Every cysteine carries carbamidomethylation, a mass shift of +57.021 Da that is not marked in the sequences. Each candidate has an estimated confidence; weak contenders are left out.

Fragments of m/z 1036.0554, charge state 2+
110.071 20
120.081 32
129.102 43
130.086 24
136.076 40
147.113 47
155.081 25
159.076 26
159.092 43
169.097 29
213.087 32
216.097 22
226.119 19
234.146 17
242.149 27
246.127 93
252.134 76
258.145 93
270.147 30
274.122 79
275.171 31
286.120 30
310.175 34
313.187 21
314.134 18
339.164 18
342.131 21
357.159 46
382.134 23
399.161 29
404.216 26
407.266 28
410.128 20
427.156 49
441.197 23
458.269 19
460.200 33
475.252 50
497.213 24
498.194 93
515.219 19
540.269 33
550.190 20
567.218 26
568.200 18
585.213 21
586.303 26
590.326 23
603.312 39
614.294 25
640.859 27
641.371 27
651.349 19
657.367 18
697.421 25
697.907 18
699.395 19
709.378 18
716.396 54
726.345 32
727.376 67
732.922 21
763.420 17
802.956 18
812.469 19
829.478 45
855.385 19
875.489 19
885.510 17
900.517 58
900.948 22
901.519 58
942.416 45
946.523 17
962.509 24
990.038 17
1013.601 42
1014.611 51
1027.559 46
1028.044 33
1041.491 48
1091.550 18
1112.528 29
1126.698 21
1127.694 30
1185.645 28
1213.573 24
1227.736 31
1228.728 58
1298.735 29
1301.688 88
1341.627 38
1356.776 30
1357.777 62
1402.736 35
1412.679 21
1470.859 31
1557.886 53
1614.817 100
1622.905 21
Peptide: QSNNASLETLLALLQAEGAK - 99%
Calculated monoisotopic mass: 2070.0957 Da
Protein's organism: Mus musculus
Residues the ladder does not order: Q1-S2, N3-A5, S6-L7, G18-A19
Fragment ions:
498.194,b5-NH3
258.145,y3-NH3
901.519,y9 13C
900.517,y9
716.396,y7
1014.611,y10 13C
475.252,y5
427.156,b4-NH3
1041.491,b10-NH3
147.113,y1
1027.559,parent-NH3 2+
829.478,y8
129.102,y1-H2O
1013.601,y10
603.312,y6
1227.736,y12
275.171,y3
1356.776,y13
404.216,y4
497.213,b5-H2O
130.086,y1-NH3
216.097,b2
1126.698,y11
313.187,int. LQA
515.219,b5

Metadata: The analysed material came from Mus musculus. Digestion: trypsin. MS2 spectra: HCD, acquired on Orbitrap Exploris 480.